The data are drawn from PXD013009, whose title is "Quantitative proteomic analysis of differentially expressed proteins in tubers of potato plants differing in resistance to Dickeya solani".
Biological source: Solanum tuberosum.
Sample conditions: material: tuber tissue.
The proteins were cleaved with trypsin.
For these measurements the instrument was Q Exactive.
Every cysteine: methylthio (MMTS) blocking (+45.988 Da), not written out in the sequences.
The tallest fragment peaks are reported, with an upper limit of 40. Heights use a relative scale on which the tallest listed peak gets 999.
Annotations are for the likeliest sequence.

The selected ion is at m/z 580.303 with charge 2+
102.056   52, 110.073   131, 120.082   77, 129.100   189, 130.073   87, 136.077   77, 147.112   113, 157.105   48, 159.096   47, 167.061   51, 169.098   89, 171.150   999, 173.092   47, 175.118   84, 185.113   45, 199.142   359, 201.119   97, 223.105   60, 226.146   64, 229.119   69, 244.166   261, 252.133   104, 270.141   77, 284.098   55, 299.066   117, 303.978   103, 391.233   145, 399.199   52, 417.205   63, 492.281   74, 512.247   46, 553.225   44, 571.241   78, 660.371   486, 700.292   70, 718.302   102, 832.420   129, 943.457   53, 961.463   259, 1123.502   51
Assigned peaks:
  102.056 E immonium
  120.082 F immonium
  147.112 y1+
  169.098 int. PA
  171.150 a2+
  173.092 int. AT
  199.142 b2+
  229.119 int. VE
  244.166 y2+
  391.233 y3+
  492.281 y4+
  660.371 y6+
  832.420 y8+
  943.457 y9-H2O+
  961.463 y9+
Leading candidate: VVEGDPATFPK (0.99)
Mods: none
Molecular formula: C53H82N12O17
Intensity explained: 62%
Backbone bonds with an ion: 7 of 10
Order taken from the database: G4-D5, P6-A7